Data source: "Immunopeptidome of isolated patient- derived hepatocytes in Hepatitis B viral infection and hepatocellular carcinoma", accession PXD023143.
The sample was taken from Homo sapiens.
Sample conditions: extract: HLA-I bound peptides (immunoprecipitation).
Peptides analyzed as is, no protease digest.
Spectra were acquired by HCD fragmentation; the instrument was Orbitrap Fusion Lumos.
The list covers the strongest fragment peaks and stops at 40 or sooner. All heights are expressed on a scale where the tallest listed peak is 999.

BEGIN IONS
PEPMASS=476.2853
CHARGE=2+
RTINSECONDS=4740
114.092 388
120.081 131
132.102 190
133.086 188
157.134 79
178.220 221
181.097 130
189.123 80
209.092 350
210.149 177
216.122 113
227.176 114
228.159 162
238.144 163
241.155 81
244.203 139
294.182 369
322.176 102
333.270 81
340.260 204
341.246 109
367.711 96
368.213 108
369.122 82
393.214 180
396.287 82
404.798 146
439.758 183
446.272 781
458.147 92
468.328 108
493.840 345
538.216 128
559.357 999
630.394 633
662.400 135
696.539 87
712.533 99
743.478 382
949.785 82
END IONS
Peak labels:
y1 +L: 132.102
y2 +G: 189.123
y4 +RT: 446.272
y5 +L: 559.357
y6 +A: 630.394
y7 +L: 743.478
b2 +[Gln->pyro-Glu]-QP: 209.092
b3 +L: 322.176
b4 +A: 393.214
b6 +LR: 662.400
y1-H2O: 114.092
a2: 181.097
a3: 294.182
Candidate peptides:
#1 [Gln->pyro-Glu]-QPLALRTGL	99%
PTMs: cyclisation to pyroglutamate on the N-terminus; Chemical formula: C43H74N12O12; Theoretical neutral mass: 950.5549 Da; Error: +1.2 ppm; Share of listed intensity explained: 57%; Bonds covered: 7 of 8; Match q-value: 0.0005; Measured neutral mass: 950.556 Da